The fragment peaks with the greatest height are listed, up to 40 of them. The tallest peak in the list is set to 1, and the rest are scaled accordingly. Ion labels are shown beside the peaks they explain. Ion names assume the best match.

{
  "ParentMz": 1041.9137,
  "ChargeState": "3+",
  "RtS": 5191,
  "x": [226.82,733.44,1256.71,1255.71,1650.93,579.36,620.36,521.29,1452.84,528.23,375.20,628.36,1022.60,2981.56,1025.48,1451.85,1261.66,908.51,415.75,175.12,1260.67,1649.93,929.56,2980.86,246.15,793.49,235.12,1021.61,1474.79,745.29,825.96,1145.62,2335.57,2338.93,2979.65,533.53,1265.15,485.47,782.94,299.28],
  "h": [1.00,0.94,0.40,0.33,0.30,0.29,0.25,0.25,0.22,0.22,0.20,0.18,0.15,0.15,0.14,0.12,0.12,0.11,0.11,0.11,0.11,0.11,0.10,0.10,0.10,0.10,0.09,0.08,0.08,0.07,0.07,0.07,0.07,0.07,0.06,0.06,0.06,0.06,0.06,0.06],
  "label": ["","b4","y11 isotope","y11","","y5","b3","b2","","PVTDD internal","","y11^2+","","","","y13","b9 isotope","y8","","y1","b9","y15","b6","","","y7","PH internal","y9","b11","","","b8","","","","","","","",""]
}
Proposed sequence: (+304.21)-TDVLPVTDDLTPTPVPHLDLTPPPIR - 99%
Modified residues: a TMTpro tag on the N-terminus | Molecular formula: C136[13C]7H232N32[15N]2O43 | Precursor mass error: +0.1 ppm | Share of listed intensity explained: 57% | Bonds covered: 14 of 25 | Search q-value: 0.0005 | Source protein: Uncharacterized protein (Bd3119, Q6MIN4) | Taxon: Bdellovibrio bacteriovorus | Neutral mass: 3122.719 Da

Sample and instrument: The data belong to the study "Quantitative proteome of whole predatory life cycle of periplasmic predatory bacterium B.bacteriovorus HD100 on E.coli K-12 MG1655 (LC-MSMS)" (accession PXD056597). Taxon: Bdellovibrio bacteriovorus HD100. The sample: strain: HD100 and K-12 MG1655; material: cell pellet; genotype: wild type; medium: Ca/HEPES buffer. Digestion enzyme: trypsin. Instrument used: Orbitrap Fusion Lumos.